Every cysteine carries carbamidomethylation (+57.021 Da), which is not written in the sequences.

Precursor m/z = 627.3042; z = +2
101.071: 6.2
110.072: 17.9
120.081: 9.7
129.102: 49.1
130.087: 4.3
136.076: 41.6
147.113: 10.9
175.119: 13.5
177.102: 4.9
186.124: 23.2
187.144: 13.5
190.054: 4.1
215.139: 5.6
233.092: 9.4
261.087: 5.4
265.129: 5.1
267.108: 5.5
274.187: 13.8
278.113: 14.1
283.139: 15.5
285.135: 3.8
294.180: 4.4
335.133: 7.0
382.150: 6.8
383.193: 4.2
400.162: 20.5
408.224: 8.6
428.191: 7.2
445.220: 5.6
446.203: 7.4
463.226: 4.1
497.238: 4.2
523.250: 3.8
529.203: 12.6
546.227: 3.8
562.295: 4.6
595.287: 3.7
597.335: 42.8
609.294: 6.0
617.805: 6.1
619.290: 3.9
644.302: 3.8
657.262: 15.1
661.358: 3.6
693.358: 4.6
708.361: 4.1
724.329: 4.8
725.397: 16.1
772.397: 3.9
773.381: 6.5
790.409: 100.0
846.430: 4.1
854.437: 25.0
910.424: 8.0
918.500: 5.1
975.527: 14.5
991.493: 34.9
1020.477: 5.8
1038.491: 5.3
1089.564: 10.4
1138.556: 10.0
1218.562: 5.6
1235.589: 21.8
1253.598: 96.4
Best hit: DFHEQPPEVR (90%)
Mods: none
Molecular formula: C55H80N16O18
Calculated mass: 1252.5836 Da
Precursor mass error: +8.1 ppm
Matched intensity: 40%
Bonds covered: 7 of 9
Precursor neutral mass: 1252.594 Da
Order not fixed by the main ion series: P6-E8
Fragment annotation: 1253.598 = precursor+, 597.335 = y5+, 991.493 = y8+, 854.437 = y7+, 400.162 = b3+, 110.072 = H immonium, 725.397 = y6+, 657.262 = b5+, 274.187 = y2+, 175.119 = y1+, 529.203 = b4+, 1138.556 = y9+, 120.081 = F immonium, 382.150 = b3-H2O+, 101.071 = Q immonium, 708.361 = y6-NH3+

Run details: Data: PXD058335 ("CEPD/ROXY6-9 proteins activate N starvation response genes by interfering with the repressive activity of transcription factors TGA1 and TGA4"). Taxon: Arabidopsis thaliana. The sample: strain: Col-0; material: root; treatment: biotin 150 µM, 1 h; extract: streptavidin pull-down of biotinylated proteins. The protease here was trypsin. What were the spectra measured on? Q Exactive HF. These are deconvoluted peaks, so an ion of higher charge, the precursor included, can appear at its 1+ m/z.